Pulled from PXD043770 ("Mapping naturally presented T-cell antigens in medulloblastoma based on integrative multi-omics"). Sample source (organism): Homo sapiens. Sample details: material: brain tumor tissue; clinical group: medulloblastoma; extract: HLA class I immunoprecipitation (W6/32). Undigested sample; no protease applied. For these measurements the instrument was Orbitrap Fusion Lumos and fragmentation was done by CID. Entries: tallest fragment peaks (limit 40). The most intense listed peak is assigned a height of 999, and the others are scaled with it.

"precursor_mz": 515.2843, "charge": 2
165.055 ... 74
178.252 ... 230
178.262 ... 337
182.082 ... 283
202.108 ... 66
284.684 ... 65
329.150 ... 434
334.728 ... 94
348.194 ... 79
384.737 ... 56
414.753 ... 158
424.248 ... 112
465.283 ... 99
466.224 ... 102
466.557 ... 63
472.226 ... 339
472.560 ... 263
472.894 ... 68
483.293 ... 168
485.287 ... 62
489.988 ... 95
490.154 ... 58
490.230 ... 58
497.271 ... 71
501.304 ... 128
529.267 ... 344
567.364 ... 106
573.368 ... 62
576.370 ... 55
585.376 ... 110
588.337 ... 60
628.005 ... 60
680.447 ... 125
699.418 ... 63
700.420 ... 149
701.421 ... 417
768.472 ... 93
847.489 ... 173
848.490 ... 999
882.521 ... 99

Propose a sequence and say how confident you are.
KSTAISLFY (confidence 99%)

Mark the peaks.
y1 182.082; y2 329.150; y4 529.267; b5 501.304; b6 588.337; b7 701.421; b8 848.490; b5-H2O 483.293; int SLF 348.194